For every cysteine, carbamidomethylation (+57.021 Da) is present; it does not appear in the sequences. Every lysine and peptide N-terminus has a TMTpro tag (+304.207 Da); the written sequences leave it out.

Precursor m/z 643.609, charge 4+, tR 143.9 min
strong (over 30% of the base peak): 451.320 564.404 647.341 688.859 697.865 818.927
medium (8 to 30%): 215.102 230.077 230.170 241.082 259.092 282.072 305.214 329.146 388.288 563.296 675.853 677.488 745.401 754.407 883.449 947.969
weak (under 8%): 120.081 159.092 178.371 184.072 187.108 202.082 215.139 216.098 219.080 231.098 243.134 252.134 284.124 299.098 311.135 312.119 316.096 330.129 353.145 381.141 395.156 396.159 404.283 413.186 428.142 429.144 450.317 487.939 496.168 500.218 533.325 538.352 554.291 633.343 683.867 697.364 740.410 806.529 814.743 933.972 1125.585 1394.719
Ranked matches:
- DRDVTFSPATIEEELIK (prob. 0.99)
Elemental formula: C102[13C]14H189N23[15N]4O37; Matched intensity: 69%; Backbone bonds with an ion: 9 of 16; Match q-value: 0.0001; Protein: Mesencephalic astrocyte-derived neurotrophic factor (Manf, Q9CXI5); Protein positions: 43-59; Protein's organism: Mus musculus; Neutral mass: 2570.407 Da; Residues whose order the peaks leave open: D1-S7, P8-A9
Identified fragments:
- y1, 451.320
- b10²⁺, 697.865
- y2, 564.404
- b10-H2O²⁺, 688.859
- b9²⁺, 647.341
- b12²⁺, 818.927
- b13²⁺, 883.449
- b7²⁺, 563.296
- b11²⁺, 754.407
- b14²⁺, 947.969
- b11-H2O²⁺, 745.401
- EE-H2O internal, 241.082
- EE internal, 259.092
- tag ion, 305.214
- y3, 677.488
- DV internal, 215.102
- b7, 1125.585
- IE internal, 243.134
- b7-H2O²⁺, 554.291
- F immonium, 120.081
- TI internal, 215.139
- DV-CO internal, 187.108
- y4, 806.529
- EE-CO internal, 231.098
- b10, 1394.719

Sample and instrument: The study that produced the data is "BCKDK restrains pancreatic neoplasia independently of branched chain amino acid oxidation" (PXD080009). The biological material was derived from Mus musculus. Conditions of this sample: material: pancreas tissue; extract: phosphopeptide enrichment (Fe-NTA). The digesting enzyme was trypsin. Instrument: Orbitrap Fusion Lumos; fragmentation: HCD.